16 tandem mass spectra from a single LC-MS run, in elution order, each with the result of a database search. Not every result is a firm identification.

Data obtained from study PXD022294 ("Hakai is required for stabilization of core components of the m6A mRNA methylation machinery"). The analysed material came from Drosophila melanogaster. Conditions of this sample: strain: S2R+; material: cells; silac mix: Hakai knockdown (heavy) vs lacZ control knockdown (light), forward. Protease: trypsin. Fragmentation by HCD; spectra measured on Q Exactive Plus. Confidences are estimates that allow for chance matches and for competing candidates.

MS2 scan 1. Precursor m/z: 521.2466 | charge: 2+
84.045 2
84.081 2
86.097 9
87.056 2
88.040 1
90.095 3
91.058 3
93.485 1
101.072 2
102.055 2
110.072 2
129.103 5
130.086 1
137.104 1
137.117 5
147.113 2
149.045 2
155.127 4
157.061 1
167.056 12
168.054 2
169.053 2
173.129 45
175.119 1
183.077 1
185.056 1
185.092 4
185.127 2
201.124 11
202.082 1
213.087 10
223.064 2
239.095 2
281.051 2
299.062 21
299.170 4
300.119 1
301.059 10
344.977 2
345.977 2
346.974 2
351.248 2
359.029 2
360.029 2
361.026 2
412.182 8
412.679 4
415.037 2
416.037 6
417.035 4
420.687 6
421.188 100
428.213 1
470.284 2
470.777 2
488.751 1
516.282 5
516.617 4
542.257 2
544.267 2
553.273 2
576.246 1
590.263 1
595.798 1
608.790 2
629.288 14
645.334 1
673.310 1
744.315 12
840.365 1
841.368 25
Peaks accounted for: 84.045 E-H2O immonium; 86.097 L/I immonium; 87.056 N immonium; 88.040 D immonium; 102.055 E immonium; 173.129 a2; 185.092 internal PD-CO; 185.127 y1; 201.124 b2; 202.082 internal SN; 213.087 internal PD; 299.170 y2; 300.119 internal PDS; 412.182 y7-H2O 2+; 412.679 y7-NH3 2+; 421.188 y7 2+; 428.213 y3; 542.257 y4; 629.288 y5; 744.315 y6; 841.368 y7
Sequence: SLPDSNENR(+10)
ID confidence: 0.99
Theoretical neutral mass: 1040.4762 Da
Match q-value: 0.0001
Protein: LD44506p (Tbc1d22, Q95RC5)
Organism: Drosophila melanogaster

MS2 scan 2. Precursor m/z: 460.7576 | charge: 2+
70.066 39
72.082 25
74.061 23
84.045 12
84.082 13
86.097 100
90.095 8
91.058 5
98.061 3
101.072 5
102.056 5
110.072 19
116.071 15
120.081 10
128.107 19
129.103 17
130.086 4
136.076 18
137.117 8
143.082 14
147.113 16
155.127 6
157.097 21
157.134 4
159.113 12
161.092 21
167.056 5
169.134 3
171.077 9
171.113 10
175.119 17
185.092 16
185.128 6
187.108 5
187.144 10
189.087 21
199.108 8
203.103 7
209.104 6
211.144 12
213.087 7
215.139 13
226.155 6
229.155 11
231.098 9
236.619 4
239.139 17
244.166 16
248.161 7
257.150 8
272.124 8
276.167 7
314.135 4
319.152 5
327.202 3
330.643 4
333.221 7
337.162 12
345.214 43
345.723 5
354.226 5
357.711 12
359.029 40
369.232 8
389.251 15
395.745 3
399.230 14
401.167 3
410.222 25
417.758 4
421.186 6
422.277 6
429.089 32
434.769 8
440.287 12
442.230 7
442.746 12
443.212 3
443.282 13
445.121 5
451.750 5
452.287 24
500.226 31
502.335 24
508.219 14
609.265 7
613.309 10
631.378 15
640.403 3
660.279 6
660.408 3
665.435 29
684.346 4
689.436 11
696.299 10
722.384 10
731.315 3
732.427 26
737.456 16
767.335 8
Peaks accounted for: 74.061 T immonium; 86.097 L/I immonium; 161.092 a2; 171.077 b2-H2O; 175.119 y1; 189.087 b2; 272.124 b3-H2O; 276.167 y2; 357.711 y6-H2O 2+; 389.251 y3; 401.167 b4-H2O; 451.750 parent-H2O 2+; 502.335 y4; 631.378 y5; 732.427 y6
Sequence: STTQ(deam)ILTR
ID confidence: 0.99
Theoretical neutral mass: 919.4975 Da
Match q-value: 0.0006
Protein: Xaa-Pro aminopeptidase ApepP (ApepP, Q9VJG0)
Organism: Drosophila melanogaster

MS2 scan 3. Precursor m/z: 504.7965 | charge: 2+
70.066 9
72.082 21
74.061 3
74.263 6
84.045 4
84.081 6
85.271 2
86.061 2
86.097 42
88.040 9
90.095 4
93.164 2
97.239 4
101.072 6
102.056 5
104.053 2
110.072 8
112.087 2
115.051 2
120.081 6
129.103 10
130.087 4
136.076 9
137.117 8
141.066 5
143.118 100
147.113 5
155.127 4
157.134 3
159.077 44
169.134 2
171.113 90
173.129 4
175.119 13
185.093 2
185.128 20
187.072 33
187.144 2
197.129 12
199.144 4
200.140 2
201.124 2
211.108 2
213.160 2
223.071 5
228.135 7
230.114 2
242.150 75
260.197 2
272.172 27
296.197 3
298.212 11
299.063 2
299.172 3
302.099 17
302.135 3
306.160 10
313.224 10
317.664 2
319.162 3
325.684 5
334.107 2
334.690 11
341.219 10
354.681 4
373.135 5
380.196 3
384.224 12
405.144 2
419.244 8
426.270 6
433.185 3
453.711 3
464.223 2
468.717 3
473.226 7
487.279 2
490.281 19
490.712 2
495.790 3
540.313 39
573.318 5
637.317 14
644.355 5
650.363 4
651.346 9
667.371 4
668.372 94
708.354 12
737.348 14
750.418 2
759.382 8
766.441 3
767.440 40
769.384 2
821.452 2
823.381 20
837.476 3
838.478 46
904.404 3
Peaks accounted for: 72.082 V immonium; 84.045 Q-NH3 immonium; 86.097 L/I immonium; 101.072 Q immonium; 143.118 a2; 171.113 b2; 185.128 y1; 200.140 internal VQ-CO; 228.135 internal VQ; 242.150 b3; 298.212 y2; 299.172 internal AVQ; 313.224 a4; 334.690 y5 2+; 341.219 b4; 384.224 y6 2+; 426.270 y3; 495.790 parent-H2O 2+; 540.313 y4; 651.346 y5-NH3; 668.372 y5; 750.418 y6-NH3; 767.440 y6; 821.452 y7-NH3; 838.478 y7
Sequence: GLAVQNQLR(+10)
ID confidence: 0.99
Theoretical neutral mass: 1007.5751 Da
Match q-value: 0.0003
Protein: Protein Aatf (Aatf, Q9VM95)
Organism: Drosophila melanogaster

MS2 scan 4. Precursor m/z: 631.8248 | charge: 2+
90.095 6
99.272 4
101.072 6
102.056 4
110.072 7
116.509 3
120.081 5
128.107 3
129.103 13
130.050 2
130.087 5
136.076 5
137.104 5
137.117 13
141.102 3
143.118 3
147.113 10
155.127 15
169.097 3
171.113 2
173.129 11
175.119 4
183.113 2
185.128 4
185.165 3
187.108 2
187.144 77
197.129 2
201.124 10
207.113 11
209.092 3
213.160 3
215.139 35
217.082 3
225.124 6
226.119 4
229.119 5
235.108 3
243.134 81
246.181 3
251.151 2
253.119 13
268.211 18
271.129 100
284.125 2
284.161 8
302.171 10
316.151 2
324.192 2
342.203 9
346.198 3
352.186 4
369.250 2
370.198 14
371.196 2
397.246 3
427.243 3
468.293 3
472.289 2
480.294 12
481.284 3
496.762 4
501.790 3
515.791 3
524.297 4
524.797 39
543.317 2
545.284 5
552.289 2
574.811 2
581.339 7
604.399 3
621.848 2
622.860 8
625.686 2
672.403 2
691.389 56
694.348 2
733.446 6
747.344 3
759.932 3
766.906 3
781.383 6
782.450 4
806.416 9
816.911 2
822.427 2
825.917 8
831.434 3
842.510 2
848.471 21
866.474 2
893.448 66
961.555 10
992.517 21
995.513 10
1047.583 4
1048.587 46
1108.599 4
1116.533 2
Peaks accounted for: -
Sequence: no peptide assigned

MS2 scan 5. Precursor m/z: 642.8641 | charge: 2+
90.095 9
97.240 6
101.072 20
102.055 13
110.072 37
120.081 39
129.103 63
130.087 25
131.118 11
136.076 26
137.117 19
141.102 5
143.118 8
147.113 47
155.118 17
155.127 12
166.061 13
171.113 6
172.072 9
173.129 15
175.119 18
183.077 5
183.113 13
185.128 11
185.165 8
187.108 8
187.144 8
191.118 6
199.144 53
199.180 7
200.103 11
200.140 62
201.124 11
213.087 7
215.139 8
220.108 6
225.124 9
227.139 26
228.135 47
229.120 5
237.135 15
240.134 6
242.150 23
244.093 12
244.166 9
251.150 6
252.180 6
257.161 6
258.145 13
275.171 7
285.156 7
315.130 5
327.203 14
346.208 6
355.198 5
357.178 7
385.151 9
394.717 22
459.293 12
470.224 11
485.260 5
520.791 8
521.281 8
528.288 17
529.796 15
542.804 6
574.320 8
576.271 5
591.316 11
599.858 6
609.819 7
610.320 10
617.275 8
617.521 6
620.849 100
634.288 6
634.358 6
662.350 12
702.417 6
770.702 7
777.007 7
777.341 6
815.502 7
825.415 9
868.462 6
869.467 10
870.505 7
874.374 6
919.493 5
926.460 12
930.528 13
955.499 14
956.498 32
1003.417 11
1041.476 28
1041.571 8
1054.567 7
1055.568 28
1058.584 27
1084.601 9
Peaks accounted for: 101.072 Q immonium; 129.103 y1-H2O; 130.087 y1-NH3; 147.113 y1; 199.144 a2; 227.139 b2; 257.161 y2-H2O; 258.145 y2-NH3; 275.171 y2; 327.203 a3; 346.208 y3; 355.198 b3; 357.178 internal QDL; 459.293 y4; 470.224 b4; 520.791 y9-H2O 2+; 521.281 y9-NH3 2+; 529.796 y9 2+; 574.320 y5; 702.417 y6; 815.502 y7; 930.528 y8; 1058.584 y9
Sequence: (+26)-TVQDLKDLAQK
ID confidence: 0.80
Could also be: anything else [0.20]

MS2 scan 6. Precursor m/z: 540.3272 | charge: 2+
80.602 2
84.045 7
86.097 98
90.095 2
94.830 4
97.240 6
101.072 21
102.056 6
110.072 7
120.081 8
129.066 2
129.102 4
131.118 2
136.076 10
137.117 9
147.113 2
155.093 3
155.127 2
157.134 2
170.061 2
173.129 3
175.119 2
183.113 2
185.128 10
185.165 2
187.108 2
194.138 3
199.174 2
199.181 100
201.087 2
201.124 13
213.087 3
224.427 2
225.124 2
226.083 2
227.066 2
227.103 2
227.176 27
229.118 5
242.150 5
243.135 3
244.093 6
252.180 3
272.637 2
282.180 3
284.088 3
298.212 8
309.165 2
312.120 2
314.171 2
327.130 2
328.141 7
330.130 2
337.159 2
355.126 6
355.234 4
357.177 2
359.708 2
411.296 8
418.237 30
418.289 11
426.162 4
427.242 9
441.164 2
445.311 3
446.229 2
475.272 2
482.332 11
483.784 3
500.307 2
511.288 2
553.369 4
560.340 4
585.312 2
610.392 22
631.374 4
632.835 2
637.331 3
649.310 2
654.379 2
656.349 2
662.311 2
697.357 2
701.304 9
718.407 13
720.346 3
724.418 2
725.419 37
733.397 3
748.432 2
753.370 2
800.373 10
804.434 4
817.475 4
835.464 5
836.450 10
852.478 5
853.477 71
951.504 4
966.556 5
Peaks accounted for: 84.045 Q-NH3 immonium; 86.097 L/I immonium; 101.072 Q immonium; 129.066 internal GA; 185.128 y1; 199.181 a2; 227.176 b2; 242.150 internal IQ; 244.093 internal QD; 298.212 y2; 355.234 b3; 357.177 internal IQD; 411.296 y3; 418.237 y8-H2O 2+; 427.242 y8 2+; 475.272 y9-NH3 2+; 482.332 y4; 483.784 y9 2+; 553.369 y5; 610.392 y6; 725.419 y7; 835.464 y8-H2O; 836.450 y8-NH3; 853.477 y8; 966.556 y9
Sequence: IIQDGAALLR(+10)
ID confidence: 0.99
Theoretical neutral mass: 1078.6374 Da
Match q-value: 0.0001
Protein: Serine/threonine-protein phosphatase 2B catalytic subunit 2 (Pp2B-14D, Q27889)
Organism: Drosophila melanogaster

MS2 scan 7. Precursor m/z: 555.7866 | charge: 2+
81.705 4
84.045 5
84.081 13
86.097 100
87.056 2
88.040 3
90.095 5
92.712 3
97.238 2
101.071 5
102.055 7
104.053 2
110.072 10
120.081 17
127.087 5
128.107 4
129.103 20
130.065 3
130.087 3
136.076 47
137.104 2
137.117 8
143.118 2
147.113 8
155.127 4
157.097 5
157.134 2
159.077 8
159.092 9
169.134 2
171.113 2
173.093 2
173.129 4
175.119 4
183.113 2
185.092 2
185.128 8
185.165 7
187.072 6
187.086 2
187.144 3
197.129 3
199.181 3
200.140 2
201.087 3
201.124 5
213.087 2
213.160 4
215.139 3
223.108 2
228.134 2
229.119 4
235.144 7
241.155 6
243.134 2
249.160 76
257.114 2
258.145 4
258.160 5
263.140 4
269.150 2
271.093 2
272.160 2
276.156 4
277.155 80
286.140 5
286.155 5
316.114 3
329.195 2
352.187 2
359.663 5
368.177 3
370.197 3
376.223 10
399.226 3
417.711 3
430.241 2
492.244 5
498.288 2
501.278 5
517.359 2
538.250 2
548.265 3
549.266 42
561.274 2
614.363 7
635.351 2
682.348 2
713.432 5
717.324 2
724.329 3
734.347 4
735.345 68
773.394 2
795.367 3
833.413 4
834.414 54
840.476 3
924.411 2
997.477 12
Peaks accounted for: 86.097 L/I immonium; 136.076 Y immonium; 159.092 W immonium; 185.128 y1; 235.144 internal YV-CO; 249.160 a2; 258.160 internal VW-CO; 263.140 internal YV; 272.160 y2; 277.155 b2; 286.155 internal VW; 359.663 y6-NH3 2+; 368.177 y6 2+; 376.223 b3; 417.711 y7 2+; 492.244 y4; 549.266 y5; 735.345 y6; 834.414 y7; 997.477 y8
Sequence: IYVWGGYSR(+10)
ID confidence: 0.99
Theoretical neutral mass: 1109.5533 Da
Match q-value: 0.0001
Protein: LD47970p (anon-WO0172774.58, Q9VTZ7)
Organism: Drosophila melanogaster

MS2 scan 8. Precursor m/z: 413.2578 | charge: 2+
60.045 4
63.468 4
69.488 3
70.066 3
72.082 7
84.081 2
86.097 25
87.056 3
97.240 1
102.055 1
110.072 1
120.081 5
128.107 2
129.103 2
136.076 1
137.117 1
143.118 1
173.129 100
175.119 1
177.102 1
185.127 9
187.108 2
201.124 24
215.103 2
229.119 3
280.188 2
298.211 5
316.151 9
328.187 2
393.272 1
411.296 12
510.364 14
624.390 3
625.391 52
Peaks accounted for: 60.045 a1; 72.082 V immonium; 86.097 L/I immonium; 173.129 a2; 185.127 y1; 187.108 internal DV-CO; 201.124 b2; 215.103 internal DV; 229.119 internal LD; 298.211 y2; 316.151 b3; 328.187 internal LDV; 411.296 y3; 510.364 y4; 625.391 y5
Sequence: SLDVLLR(+10)
ID confidence: 0.99
Theoretical neutral mass: 824.4995 Da
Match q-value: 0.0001
Protein: Chaperone Ric-8 (ric8a, Q9W358)
Organism: Drosophila melanogaster

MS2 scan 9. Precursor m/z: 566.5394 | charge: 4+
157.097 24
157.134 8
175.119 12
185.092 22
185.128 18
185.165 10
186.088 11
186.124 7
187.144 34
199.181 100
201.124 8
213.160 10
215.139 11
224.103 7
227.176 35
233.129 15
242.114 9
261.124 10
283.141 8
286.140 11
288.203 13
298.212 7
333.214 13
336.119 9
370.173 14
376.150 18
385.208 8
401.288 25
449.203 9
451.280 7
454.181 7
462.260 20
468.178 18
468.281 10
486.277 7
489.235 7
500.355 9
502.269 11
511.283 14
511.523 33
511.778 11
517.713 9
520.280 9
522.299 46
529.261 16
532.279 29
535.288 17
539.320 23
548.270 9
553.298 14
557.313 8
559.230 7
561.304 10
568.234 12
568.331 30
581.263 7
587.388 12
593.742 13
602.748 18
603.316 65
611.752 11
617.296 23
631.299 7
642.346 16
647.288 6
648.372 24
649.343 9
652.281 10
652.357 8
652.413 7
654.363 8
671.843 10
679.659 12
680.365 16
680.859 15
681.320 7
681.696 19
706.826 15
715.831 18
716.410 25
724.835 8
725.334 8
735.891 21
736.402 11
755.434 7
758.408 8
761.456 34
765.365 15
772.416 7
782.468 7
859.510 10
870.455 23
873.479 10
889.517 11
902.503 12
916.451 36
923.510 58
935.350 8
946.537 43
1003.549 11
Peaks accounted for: 185.128 y1; 199.181 a2; 227.176 b2; 298.212 y2; 468.281 y4-CH4SO; 532.279 y4; 539.320 y5-CH4SO; 581.263 b10 2+; 603.316 y5; 679.659 y18 3+; 681.320 b12 2+; 715.831 b13-H2O 2+; 724.835 b13 2+; 725.334 b13 2+ isotope; 765.365 b14-H2O 2+; 902.503 y8; 1003.549 y9
Sequence: LISADEHEEHVTSVIASM(ox)LR(+10)
ID confidence: 0.99
Theoretical neutral mass: 2262.1190 Da
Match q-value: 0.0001
Protein: LD41978p (Dmel\CG11964, Q9VHJ7)
Organism: Drosophila melanogaster

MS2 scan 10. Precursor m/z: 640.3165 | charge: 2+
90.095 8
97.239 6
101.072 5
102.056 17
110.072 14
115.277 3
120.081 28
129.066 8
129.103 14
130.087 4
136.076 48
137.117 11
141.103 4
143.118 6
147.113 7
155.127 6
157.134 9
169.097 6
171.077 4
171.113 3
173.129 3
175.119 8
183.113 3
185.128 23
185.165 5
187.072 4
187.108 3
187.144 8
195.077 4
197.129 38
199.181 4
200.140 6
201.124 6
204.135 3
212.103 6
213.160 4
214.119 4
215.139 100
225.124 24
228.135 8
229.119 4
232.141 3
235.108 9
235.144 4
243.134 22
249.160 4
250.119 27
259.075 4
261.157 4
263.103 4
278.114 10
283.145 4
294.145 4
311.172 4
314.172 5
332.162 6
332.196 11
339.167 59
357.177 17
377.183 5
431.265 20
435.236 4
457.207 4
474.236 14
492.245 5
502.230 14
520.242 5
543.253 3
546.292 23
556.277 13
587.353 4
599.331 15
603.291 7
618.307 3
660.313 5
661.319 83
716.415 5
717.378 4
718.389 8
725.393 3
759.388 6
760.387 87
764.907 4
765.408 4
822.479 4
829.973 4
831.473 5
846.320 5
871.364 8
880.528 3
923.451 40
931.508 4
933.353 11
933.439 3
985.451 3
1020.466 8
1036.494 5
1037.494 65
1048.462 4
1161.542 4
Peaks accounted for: 102.056 a1; 120.081 F immonium; 136.076 Y immonium; 185.128 y1; 200.140 internal IN-CO; 215.139 a2; 225.124 b2-H2O; 228.135 internal IN; 243.134 b2; 250.119 internal NY-CO; 278.114 internal NY; 332.196 y2; 339.167 b3-H2O; 357.177 b3; 377.183 internal NYV; 431.265 y3; 492.245 a4; 502.230 b4-H2O; 520.242 b4; 546.292 y4; 661.319 y5; 760.387 y6; 923.451 y7; 1020.466 y8-NH3; 1037.494 y8
Sequence: EINYVDDVFR(+10)
ID confidence: 0.99
Theoretical neutral mass: 1278.6120 Da
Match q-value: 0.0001

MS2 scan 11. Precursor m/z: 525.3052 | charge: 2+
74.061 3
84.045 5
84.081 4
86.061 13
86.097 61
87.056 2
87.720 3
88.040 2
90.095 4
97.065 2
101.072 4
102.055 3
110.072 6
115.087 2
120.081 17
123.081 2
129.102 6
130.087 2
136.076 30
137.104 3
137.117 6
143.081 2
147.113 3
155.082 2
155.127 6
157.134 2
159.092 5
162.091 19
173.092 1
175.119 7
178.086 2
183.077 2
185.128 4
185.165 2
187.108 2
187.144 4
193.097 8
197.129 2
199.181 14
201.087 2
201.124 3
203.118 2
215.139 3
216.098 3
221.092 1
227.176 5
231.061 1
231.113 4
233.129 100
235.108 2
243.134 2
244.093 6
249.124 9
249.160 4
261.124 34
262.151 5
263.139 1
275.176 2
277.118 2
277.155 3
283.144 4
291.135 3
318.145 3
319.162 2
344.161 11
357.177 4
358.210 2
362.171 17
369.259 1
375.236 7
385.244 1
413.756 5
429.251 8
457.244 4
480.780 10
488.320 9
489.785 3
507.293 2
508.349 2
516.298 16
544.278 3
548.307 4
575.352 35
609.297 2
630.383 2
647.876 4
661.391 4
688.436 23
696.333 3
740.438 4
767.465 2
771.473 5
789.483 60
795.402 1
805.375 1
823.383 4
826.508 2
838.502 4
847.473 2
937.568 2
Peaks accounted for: 74.061 T immonium; 86.097 L/I immonium; 136.076 Y immonium; 175.119 y1; 187.144 internal TL-CO; 197.129 internal TL-H2O; 199.181 internal IL-CO; 201.124 internal LS; 215.139 internal TL; 227.176 internal IL; 233.129 a2; 261.124 b2; 262.151 y2; 344.161 b3-H2O; 358.210 y3-NH3; 362.171 b3; 375.236 y3; 457.244 b4-H2O; 488.320 y4; 516.298 parent-H2O 2+; 544.278 b5-H2O; 575.352 y5; 688.436 y6; 771.473 y7-H2O; 789.483 y7
Sequence: (+26)-AYTLSILSR
ID confidence: 0.60
Could also be: anything else [0.40]

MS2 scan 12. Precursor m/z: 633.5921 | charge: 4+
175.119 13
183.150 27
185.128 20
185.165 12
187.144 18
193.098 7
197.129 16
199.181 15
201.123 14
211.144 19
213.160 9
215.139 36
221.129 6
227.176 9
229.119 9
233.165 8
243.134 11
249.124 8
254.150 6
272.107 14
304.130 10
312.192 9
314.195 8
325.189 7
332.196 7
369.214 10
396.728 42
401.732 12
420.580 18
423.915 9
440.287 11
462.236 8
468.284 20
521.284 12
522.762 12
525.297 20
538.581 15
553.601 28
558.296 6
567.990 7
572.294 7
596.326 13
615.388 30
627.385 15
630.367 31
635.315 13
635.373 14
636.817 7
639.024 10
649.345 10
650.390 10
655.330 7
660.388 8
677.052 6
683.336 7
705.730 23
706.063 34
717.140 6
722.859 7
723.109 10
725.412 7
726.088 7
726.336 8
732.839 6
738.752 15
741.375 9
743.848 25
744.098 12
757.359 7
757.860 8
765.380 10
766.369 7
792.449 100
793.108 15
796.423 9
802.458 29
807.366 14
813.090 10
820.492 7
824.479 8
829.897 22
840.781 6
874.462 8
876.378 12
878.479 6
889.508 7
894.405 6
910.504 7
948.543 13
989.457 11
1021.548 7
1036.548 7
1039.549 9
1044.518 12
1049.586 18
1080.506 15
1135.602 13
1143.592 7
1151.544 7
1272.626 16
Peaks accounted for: -
Sequence: no reliable match

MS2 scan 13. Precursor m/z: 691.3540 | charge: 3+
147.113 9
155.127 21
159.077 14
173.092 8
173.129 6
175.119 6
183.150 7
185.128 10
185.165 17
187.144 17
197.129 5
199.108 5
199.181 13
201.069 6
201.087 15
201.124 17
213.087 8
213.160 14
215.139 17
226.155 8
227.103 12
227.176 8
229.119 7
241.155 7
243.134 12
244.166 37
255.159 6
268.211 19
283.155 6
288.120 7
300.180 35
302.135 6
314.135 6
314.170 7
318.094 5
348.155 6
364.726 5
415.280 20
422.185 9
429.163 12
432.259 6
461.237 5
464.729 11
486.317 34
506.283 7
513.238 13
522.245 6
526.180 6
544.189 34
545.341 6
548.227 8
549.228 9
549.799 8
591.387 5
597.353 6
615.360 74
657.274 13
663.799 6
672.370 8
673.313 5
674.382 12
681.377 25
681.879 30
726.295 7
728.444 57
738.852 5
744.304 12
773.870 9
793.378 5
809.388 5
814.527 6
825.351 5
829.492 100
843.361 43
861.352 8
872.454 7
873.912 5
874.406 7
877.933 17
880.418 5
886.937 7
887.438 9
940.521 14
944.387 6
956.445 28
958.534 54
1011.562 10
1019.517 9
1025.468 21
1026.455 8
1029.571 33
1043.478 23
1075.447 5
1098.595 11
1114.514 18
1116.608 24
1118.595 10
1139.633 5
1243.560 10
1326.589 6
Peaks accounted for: 155.127 y1; 159.077 internal SA; 173.092 internal AE-CO; 173.129 internal LS-CO; 187.144 internal TI-CO; 197.129 internal TI-H2O; 199.108 internal PE-CO; 201.087 internal AE; 201.124 internal LS; 215.139 internal TI; 227.103 internal PE; 229.119 internal DL; 243.134 internal IE; 268.211 y2; 283.155 b2-NH3; 288.120 internal SAE; 300.180 b2; 302.135 internal AET; 314.135 internal PES; 314.170 internal IEA; 318.094 internal SDD; 348.155 internal EAF; 364.726 y6 2+; 415.280 y3; 422.185 b7 2+; 429.163 internal PESD; 461.237 internal IEAF; 486.317 y4; 506.283 y9-H2O 2+; 513.238 b9-H2O 2+; 522.245 b9 2+; 544.189 internal PESDD; 549.799 y10-H2O 2+; 597.353 y5-H2O; 615.360 y5; 657.274 internal PESDDL; 663.799 b12-H2O 2+; 728.444 y6; 825.351 b7-H2O; 829.492 y7; 843.361 b7; 877.933 y16-H2O 2+; 886.937 y16 2+; 887.438 y16 2+ isotope; 940.521 y8-H2O; 956.445 b8; 958.534 y8; 1011.562 y9-H2O; 1025.468 b9-H2O; 1026.455 b9-NH3; 1029.571 y9; 1043.478 b9; 1098.595 y10-H2O; 1114.514 b10; 1116.608 y10; 1243.560 b11; 1326.589 b12-H2O
Sequence: YK(+8)PESDDLSAETIEAFLK(+8)
ID confidence: 0.99
Theoretical neutral mass: 2071.0332 Da
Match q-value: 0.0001
Protein: Protein disulfide-isomerase (Pdi, P54399)
Organism: Drosophila melanogaster

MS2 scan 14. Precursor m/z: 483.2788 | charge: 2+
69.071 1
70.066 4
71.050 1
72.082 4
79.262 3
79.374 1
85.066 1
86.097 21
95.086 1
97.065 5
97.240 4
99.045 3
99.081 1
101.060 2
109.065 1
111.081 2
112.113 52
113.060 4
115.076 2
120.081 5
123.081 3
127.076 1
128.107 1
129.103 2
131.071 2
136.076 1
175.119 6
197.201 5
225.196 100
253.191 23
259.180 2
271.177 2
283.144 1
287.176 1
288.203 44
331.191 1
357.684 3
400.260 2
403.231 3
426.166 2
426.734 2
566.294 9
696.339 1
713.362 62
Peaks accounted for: 86.097 L/I immonium; 112.113 a1; 120.081 F immonium; 136.076 Y immonium; 175.119 y1; 225.196 a2; 253.191 b2; 271.177 y2-NH3; 288.203 y2; 400.260 b3; 403.231 y3; 426.166 internal FYD; 566.294 y4; 696.339 y5-NH3; 713.362 y5
Sequence: (+26)-LIFYDLR
ID confidence: 0.80
Could also be: anything else [0.20]

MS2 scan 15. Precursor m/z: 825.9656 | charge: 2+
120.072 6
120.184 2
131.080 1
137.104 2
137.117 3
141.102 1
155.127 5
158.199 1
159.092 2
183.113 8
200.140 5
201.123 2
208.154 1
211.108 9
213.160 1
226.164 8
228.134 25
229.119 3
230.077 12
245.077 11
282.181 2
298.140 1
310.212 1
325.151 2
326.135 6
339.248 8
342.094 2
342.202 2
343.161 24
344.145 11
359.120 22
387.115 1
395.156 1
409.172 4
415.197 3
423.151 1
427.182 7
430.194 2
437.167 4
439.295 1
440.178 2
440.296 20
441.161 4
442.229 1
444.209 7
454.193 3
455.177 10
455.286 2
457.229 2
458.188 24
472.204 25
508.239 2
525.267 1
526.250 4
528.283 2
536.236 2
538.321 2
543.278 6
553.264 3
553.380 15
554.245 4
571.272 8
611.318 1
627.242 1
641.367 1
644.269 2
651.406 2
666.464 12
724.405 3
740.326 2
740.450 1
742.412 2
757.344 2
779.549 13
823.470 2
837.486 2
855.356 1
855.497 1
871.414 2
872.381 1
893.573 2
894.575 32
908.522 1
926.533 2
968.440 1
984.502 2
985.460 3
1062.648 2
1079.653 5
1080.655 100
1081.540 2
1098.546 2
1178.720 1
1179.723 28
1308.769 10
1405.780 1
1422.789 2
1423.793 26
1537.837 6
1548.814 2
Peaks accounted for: 137.117 y1-H2O; 155.127 y1; 159.092 W immonium; 200.140 a2; 201.123 internal EV-CO; 208.154 y2-H2O; 211.108 b2-NH3; 226.164 y2; 228.134 b2; 229.119 internal EV; 230.077 internal ND; 245.077 internal DE; 325.151 b3-H2O; 326.135 b3-NH3; 339.248 y3; 342.202 internal DLL; 343.161 b3; 344.145 internal DEV; 359.120 internal NDE; 415.197 internal EVW; 440.296 y4; 444.209 a4; 454.193 b4-H2O; 455.177 b4-NH3; 455.286 internal DLLL; 458.188 internal NDEV; 472.204 b4; 528.283 internal WDLL; 543.278 a5; 553.264 b5-H2O; 553.380 y5; 554.245 b5-NH3; 571.272 b5; 666.464 y6; 740.326 b6-NH3; 757.344 b6; 779.549 y7; 855.356 b7-NH3; 872.381 b7; 894.575 y8; 968.440 b8-NH3; 985.460 b8; 1062.648 y9-H2O; 1080.655 y9; 1098.546 b9; 1179.723 y10; 1308.769 y11; 1405.780 y12-H2O; 1423.793 y12; 1537.837 y13
Sequence: INDEVWDLLLTLAK(+8)
ID confidence: 0.99
Theoretical neutral mass: 1649.9120 Da
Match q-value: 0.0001
Protein: Glucose-6-phosphate isomerase (Pgi, P52029)
Organism: Drosophila melanogaster

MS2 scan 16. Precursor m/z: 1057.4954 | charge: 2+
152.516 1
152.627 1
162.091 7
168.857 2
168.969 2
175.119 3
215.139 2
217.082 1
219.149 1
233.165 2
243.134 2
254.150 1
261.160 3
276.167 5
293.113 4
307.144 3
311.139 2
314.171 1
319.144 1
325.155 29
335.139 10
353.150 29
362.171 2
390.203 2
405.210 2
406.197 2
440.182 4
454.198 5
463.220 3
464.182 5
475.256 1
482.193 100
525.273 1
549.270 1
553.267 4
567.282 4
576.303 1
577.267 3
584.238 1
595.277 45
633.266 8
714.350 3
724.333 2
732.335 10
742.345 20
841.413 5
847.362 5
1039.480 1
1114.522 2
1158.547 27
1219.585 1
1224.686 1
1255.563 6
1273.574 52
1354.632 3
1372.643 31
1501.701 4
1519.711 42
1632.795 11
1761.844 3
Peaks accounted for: 162.091 a1; 175.119 y1; 215.139 internal EI-CO; 217.082 internal DT; 233.165 internal IF-CO; 243.134 internal EI; 261.160 internal IF; 276.167 y2; 293.113 internal YE; 325.155 a2; 335.139 b2-H2O; 353.150 b2; 362.171 internal FVD; 390.203 internal EIF; 405.210 y3; 406.197 internal YEI; 454.198 a3; 463.220 internal FVDT; 464.182 b3-H2O; 475.256 internal IFVD; 482.193 b3; 553.267 internal YEIF; 567.282 a4; 577.267 b4-H2O; 595.277 b4; 633.266 y4; 714.350 a5; 724.333 b5-H2O; 732.335 y5; 742.345 b5; 841.413 b6; 847.362 y6; 1039.480 b8-H2O; 1158.547 y9; 1255.563 y10-H2O; 1273.574 y10; 1354.632 y11-H2O; 1372.643 y11; 1501.701 y12-H2O; 1519.711 y12; 1632.795 y13; 1761.844 y14
Sequence: (ac)-FYEIFVDTPLDVC(nem)ETR
ID confidence: 0.85
Could also be: anything else [0.15]
Theoretical neutral mass: 2112.9714 Da
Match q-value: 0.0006